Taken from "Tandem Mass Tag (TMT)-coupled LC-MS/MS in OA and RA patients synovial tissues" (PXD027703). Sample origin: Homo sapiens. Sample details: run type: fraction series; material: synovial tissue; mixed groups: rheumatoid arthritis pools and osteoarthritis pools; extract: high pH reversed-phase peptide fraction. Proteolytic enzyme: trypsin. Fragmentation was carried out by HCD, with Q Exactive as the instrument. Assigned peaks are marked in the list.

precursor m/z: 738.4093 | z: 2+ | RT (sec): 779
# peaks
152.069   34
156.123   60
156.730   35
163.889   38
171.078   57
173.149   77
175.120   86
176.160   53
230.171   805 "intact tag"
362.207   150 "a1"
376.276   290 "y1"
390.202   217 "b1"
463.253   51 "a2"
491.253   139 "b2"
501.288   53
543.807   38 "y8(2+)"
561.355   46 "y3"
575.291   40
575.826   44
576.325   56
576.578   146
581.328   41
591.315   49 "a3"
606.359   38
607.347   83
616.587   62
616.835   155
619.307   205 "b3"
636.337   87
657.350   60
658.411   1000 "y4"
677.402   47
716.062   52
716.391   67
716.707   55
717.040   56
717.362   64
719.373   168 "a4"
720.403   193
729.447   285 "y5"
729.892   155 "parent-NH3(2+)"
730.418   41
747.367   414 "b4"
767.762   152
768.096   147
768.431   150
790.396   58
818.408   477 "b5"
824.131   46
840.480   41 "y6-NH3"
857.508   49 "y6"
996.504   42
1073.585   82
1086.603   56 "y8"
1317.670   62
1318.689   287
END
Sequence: [TMT6plex]-C[Carbamidomethyl]TQQAPGQK[TMT6plex] (very high, 99%)
Calculated mass: 1474.7968 Da; Mass error: +4.9 ppm; Matched intensity: 61%; Backbone bonds with an ion: 7 of 8; Neutral mass: 1474.804 Da; Peptide ends: one end was not made by the enzyme; Residues whose order the peaks leave open: G7-Q8